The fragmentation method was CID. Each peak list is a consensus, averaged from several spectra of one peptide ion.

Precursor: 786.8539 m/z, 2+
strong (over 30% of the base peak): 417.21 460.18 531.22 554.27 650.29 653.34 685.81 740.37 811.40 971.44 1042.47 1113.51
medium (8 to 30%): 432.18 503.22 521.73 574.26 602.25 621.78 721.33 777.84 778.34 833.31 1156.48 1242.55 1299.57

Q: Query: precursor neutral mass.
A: A neutral mass of 1571.693 Da follows from (m/z − 1.00728) × 2.

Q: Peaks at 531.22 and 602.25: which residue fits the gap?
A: Delta = 71.03; match: alanine (A) (residue mass 71.04).

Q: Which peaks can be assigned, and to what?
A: 417.21 = y4; 554.27 = y5 +H; 653.34 = y6 +V; 740.37 = y7 +S; 811.40 = y8 +A; 971.44 = y9 +C[+57.0215]; 1042.47 = y10 +A; 521.73 = y10(2+); 1113.51 = y11 +A; 1242.55 = y12 +E; 621.78 = y12(2+); 1299.57 = y13 +G; 650.29 = y13(2+); 685.81 = y14(2+) +A; 721.33 = y15(2+) +A; 460.18 = b5; 531.22 = b6 +A; 602.25 = b7 +A; 833.31 = b9 +C[+57.0215]A; 1156.48 = b12 +SVH; 432.18 = a5; 503.22 = a6; 574.26 = a7; 777.84 = p-H2O(2+); 778.34 = p-NH3(2+)

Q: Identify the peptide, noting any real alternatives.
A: MAAGEAAC[+57.0215]ASVHGANR
Reliability: 0.99